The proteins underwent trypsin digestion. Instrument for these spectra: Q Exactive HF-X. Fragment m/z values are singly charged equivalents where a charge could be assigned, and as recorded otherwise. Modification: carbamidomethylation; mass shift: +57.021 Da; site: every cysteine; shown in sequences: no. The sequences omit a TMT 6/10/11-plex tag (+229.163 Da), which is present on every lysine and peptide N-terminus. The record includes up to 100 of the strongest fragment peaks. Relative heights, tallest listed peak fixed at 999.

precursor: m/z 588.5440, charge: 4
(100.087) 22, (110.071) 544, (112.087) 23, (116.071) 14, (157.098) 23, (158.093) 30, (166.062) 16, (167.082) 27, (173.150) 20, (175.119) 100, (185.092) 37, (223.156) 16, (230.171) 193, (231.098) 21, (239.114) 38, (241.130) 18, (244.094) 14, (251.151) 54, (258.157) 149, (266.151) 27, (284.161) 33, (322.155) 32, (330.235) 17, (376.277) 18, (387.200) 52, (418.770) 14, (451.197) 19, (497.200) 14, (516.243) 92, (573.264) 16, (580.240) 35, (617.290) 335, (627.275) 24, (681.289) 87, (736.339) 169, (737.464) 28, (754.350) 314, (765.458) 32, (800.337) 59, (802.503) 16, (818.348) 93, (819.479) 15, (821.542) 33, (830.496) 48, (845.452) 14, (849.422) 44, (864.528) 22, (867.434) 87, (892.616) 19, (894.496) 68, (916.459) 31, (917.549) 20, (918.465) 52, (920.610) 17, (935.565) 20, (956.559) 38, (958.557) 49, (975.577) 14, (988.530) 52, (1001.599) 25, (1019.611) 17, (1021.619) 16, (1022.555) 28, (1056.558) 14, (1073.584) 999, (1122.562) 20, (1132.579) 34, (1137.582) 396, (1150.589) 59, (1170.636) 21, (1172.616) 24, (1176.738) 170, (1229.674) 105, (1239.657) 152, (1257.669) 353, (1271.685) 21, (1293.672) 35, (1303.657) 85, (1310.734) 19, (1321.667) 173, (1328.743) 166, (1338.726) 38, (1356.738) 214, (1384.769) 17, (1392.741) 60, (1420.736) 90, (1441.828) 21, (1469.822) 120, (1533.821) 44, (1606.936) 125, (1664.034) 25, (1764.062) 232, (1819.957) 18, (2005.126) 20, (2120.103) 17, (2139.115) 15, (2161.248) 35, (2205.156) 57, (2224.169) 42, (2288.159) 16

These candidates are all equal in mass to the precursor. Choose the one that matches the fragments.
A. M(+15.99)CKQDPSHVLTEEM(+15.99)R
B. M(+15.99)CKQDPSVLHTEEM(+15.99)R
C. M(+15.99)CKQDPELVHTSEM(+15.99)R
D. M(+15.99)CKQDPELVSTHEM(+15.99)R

Answer B: M(+15.99)CKQDPSVLHTEEM(+15.99)R. Matched b and y ions stand at 9 for A, 12 for B, 6 for C and 6 for D.

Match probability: 0.99
Fragment annotation:
ion	m/z
immonium H	110.071
immonium R-NH3	112.087
y1-NH3	158.093
y1	175.119
whole tag	230.171
y2-CH4SO	258.157
internal PSV-H2O	266.151
internal PSV	284.161
y2	322.155
y3-CH4SO	387.200
y3	451.197
internal HTEE	497.200
y4-CH4SO	516.243
y4	580.240
y5-CH4SO	617.290
y5	681.289
y6-CH4SO	754.350
y6-H2O	800.337
y6	818.348
b3-CH4SO	830.496
y7-CH4SO	867.434
b3	894.496
b4-CH4SO	958.557
b4	1022.555
b5-CH4SO	1073.584
b5	1137.582
y10-CH4SO	1150.589
b6-CH4SO	1170.636
b7-CH4SO	1257.669
a7	1293.672
b7-H2O	1303.657
b7	1321.667
b8-CH4SO	1356.738
a8	1392.741
b8	1420.736
b9-CH4SO	1469.822
b9	1533.821